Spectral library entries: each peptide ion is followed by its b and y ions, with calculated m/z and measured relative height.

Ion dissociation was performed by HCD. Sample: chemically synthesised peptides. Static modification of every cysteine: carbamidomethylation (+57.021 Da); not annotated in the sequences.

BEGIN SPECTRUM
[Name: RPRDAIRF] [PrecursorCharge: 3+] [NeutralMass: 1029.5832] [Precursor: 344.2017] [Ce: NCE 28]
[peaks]
166.086;9 "y1"
205.635;15 "b3(2+)"
254.161;27 "b2"
263.148;60 "b4(2+)"
298.667;14 "b5(2+)"
322.187;28 "y2"
355.209;24 "b6(2+)"
389.222;7 "y6(2+)"
435.271;31 "y3"
437.748;100 "y7(2+)"
506.309;50 "y4"
621.336;26 "y5"
709.410;3 "b6"
END SPECTRUM

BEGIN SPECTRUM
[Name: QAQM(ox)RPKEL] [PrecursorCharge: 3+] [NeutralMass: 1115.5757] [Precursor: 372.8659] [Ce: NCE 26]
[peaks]
132.102;62 "y1"
200.103;23 "b2"
261.145;7 "y2"
321.700;30 "y5(2+)"
395.218;62 "y6(2+)"
459.247;38 "y7(2+)"
486.292;34 "y4"
493.248;100 "b8(2+)"
494.766;42 "y8(2+)"
642.393;12 "y5"
END SPECTRUM

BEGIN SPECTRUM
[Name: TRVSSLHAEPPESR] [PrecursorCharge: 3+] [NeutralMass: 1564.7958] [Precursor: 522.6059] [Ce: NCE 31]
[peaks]
175.119;3 "y1"
244.627;1 "y4(2+)"
258.156;1 "b2"
262.151;22 "y2"
293.153;25 "y5(2+)"
391.219;71 "b7(2+)"
426.738;42 "b8(2+)"
461.723;12 "y8(2+)"
488.246;14 "y4"
491.259;59 "b9(2+)"
531.289;7 "b5"
539.786;9 "b10(2+)"
585.299;100 "y5"
644.373;63 "b6"
652.833;8 "b12(2+)"
654.831;3 "y12(2+)"
714.342;20 "y6"
781.432;6 "b7"
785.379;36 "y7"
852.469;2 "b8"
922.438;1 "y8"
981.511;14 "b9"
END SPECTRUM

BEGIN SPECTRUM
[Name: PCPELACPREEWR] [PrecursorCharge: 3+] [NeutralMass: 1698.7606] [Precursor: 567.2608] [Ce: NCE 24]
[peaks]
258.091;26 "b2"
361.198;4 "y2"
552.256;1 "y8(2+)"
608.798;2 "y9(2+)"
670.292;3 "b11(2+)"
673.320;1 "y10(2+)"
721.846;100 "y11(2+)"
801.861;6 "y12(2+)"
END SPECTRUM

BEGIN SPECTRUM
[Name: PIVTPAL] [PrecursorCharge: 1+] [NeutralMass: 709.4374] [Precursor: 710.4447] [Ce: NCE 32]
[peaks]
132.102;1 "y1"
203.139;10 "y2"
211.144;31 "b2"
300.192;100 "y3"
310.213;21 "b3"
401.239;46 "y4"
411.260;76 "b4"
508.313;2 "b5"
579.350;12 "b6"
END SPECTRUM

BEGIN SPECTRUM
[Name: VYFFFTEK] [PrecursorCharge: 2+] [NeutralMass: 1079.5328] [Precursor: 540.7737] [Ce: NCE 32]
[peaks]
147.113;6 "y1"
263.139;28 "b2"
276.155;9 "y2"
377.203;29 "y3"
409.708;1 "y6(2+)"
410.207;3 "b3"
524.271;30 "y4"
671.340;36 "y5"
818.408;100 "y6"
981.472;29 "y7"
END SPECTRUM

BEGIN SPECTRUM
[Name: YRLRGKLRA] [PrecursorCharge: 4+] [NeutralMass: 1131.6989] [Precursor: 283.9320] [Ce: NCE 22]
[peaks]
180.124;16 "y3(2+)"
246.156;100 "y2"
258.829;12 "b6(3+)"
271.852;9 "y7(3+)"
272.682;20 "y5(2+)"
295.182;12 "b4(2+)"
296.524;6 "b7(3+)"
320.172;9 "b2"
323.693;19 "b5(2+)"
323.886;28 "y8(3+)"
348.558;28 "b8(3+)"
359.240;68 "y3"
387.740;84 "b6(2+)"
407.275;19 "y7(2+)"
END SPECTRUM

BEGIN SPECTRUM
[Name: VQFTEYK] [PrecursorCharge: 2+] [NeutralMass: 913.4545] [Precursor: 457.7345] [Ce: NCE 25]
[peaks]
147.113;3 "y1"
228.134;37 "b2"
310.176;16 "y2"
375.203;2 "b3"
408.200;5 "y6(2+)"
439.219;3 "y3"
540.266;11 "y4"
687.335;100 "y5"
815.393;20 "y6"
END SPECTRUM

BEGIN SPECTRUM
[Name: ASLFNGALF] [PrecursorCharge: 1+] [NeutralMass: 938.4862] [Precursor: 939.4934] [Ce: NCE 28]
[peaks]
272.160;36 "b3"
521.272;36 "y5"
533.272;43 "b5"
590.293;34 "b6"
661.330;100 "b7"
668.340;34 "y6"
774.414;84 "b8"
END SPECTRUM